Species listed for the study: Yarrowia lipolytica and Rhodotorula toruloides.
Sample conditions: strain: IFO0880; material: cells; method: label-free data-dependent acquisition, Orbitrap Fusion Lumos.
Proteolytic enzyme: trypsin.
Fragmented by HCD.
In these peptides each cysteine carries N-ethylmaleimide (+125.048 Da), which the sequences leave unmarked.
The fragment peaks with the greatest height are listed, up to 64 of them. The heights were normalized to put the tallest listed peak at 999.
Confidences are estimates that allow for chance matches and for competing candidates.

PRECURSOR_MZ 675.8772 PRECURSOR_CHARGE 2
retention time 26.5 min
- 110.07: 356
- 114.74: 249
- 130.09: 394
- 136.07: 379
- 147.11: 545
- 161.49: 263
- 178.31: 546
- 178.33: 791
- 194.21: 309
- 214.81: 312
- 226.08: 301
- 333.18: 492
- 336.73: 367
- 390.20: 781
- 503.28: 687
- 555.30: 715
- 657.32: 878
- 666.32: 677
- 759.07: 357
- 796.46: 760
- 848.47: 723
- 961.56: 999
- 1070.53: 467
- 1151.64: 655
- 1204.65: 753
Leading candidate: GAAAQRPPVIGGEK
Conf.: probable, 90%
PTMs: none; Elemental formula: C58H99N19O18; Monoisotopic mass: 1349.7415 Da; Intensity explained: 55%; Bond coverage: 6 of 13; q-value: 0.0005; Observed mass: 1349.740 Da; Stretches of unproven order: G1-A3, A4-R6, P7-V9, G12-E13
Identified fragments:
- 130.09: y1-NH3
- 147.11: y1
- 333.18: y3
- 390.20: y4
- 503.28: y5
- 555.30: b6
- 796.46: y8
- 848.47: b9
- 961.56: b10
- 1151.64: y11
- 1204.65: b13